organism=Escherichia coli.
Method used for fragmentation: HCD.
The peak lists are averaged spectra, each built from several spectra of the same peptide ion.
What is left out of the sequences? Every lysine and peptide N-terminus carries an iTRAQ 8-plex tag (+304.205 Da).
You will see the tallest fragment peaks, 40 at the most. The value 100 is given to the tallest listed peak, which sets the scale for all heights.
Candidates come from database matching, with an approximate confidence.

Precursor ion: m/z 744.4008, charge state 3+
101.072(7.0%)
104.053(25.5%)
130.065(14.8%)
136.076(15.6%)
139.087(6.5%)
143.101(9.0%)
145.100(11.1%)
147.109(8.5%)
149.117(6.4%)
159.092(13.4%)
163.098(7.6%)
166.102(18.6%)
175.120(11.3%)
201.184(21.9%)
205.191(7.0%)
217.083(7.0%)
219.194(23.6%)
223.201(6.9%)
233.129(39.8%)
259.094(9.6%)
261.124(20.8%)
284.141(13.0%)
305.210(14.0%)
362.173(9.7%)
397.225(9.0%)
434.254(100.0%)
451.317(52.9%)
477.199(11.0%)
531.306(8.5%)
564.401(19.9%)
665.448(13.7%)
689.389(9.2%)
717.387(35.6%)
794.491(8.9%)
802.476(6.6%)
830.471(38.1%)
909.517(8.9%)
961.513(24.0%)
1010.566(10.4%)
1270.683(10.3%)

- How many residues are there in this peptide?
  The peptide is 13 residues long.

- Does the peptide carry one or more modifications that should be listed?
  No, none to report.

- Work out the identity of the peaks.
  451.317 y1; 564.401 y2; 665.448 y3; 794.491 y4; 909.517 y5; 1010.566 y6; 1270.683 y8; 434.254 b1; 531.306 b2; 717.387 b3; 830.471 b4; 961.513 b5; 689.389 a3; 802.476 a4; 217.083 TD internal; 233.129 PY-CO internal; 261.124 PY internal; 284.141 PW internal; 362.173 PYT internal; 397.225 PWL internal; 477.199 PYTD internal; 104.053 immonium M; 136.076 immonium Y; 159.092 immonium W; 305.210 whole tag

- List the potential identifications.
  EPWLMPYTDETLK (very strong)

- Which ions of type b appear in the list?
  b1, b2, b3, b4 and b5.

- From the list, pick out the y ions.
  y1, y2, y3, y4, y5, y6 and y8.

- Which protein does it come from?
  Ferrochelatase (hemH, P23871), residues 240 to 252.